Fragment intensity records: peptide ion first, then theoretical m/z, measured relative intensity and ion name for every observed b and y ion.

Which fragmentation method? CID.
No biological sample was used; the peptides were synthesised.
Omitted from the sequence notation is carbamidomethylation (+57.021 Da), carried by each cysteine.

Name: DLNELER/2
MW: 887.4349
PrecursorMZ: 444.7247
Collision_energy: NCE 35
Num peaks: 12
175.119 6 y1
229.118 32 b2
304.162 14 y2
330.669 8 y5++
343.161 7 b3
387.211 3 y6++
417.246 21 y3
472.204 10 b4
546.288 21 y4
585.288 6 b5
660.331 100 y5
714.330 5 b6

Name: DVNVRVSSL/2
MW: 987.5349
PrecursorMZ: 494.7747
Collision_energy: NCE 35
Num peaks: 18
215.103 31 b2
219.134 40 y2
306.166 11 y3
329.146 19 b3
330.706 3 y6++
385.711 3 b7++
387.727 20 y7++
405.234 20 y4
428.214 23 b4
429.227 24 b8++
437.261 5 y8++
561.336 49 y5
584.315 35 b5
660.404 19 y6
683.383 28 b6
770.416 66 b7
774.447 100 y7
857.448 23 b8

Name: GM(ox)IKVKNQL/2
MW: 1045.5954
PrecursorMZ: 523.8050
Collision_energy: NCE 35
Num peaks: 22
205.064 59 b2
251.653 3 y4++
260.160 16 y2
273.159 1 b5++
301.187 3 y5++
318.148 32 b3
337.207 4 b6++
365.235 15 y6++
374.203 29 y3
394.228 15 b7++
421.777 40 y7++
446.243 28 b4
458.258 97 b8++
495.294 25 y8++
502.298 92 y4
545.312 49 b5
601.367 100 y5
673.407 44 b6
729.462 81 y6
787.449 20 b7
842.546 55 y7
915.508 3 b8